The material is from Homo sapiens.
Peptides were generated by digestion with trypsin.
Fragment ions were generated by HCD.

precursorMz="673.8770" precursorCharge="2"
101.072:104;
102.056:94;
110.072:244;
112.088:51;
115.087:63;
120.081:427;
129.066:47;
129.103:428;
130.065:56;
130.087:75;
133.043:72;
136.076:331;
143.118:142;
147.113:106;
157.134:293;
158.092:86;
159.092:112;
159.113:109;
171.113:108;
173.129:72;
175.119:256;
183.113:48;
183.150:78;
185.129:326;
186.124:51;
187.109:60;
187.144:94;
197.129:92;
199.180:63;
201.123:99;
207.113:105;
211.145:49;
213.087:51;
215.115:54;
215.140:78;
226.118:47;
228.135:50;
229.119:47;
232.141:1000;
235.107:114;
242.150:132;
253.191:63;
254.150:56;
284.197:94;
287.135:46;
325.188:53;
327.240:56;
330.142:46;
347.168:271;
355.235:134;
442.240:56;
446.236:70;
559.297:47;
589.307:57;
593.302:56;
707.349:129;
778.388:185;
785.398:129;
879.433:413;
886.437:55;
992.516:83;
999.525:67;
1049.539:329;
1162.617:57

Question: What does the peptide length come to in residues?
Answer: 13 residues.

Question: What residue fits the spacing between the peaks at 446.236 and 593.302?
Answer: For a gap of 147.066, the match is phenylalanine (F), with residue mass 147.068.

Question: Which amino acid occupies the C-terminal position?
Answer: R, arginine.

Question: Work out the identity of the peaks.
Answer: 175.119 y(1) +R, 232.141 y(2) +G, 347.168 y(3) +N[Deamidated], 446.236 y(4) +V, 593.302 y(5) +F, 707.349 y(6) +N, 778.388 y(7) +A, 879.433 y(8) +T, 992.516 y(9) +I, 1049.539 y(10) +G, 1162.617 y(11) +I, 185.129 b(2) +LA, 355.235 b(4) +IG, 158.092 y(1)-NH3, 215.115 y(2)-NH3, 330.142 y(3)-NH3, 157.134 a(2), 327.240 a(4), 143.118 internal-IG-CO, 171.113 internal-IG, 187.144 internal-IT-CO, 197.129 internal-IT-H2O, 215.140 internal-IT, 242.150 internal-AIG, 284.197 internal-IGI, 287.135 internal-TAN, 112.088 imm. R-NH3, 120.081 imm. F

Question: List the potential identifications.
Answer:
1. LAIGITANFVN[Deamidated]GR (0.99)

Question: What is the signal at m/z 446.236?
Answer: Peak m/z 446.236 -> y(4): the last 4 residues (VNGR), charge 1+.

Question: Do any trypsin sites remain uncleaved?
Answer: Zero missed sites.